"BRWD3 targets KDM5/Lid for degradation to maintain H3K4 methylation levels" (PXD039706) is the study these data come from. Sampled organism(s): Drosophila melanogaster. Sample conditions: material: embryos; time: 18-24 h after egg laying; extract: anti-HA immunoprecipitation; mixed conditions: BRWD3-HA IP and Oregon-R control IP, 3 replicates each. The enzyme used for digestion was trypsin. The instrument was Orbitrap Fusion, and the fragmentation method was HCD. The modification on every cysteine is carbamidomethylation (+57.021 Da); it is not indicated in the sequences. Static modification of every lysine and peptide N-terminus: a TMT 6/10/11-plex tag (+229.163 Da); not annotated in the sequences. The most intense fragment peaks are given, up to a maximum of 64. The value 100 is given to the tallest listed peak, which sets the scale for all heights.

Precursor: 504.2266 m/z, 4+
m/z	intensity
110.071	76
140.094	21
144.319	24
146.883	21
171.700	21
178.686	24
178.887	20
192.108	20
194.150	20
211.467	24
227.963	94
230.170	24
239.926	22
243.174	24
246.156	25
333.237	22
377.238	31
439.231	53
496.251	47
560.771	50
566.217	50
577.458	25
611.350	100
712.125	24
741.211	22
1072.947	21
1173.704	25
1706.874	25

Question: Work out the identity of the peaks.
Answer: 110.071 (imm. H), 230.170 (tag ion), 246.156 (y(2)), 377.238 (b(1)), 439.231 (b(5)++), 496.251 (b(6)++), 560.771 (b(7)++), 566.217 (y(4)), 611.350 (b(3))

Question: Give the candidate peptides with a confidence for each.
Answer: FPHHENEEAQCCAR
Confidence: 99%
Competing matches: n/a

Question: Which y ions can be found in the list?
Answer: y2 and y4.

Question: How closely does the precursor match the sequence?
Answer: From the calculated m/z, 504.2269, an error of -0.6 ppm follows.

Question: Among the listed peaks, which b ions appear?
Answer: b1, b3, b5, b6 and b7.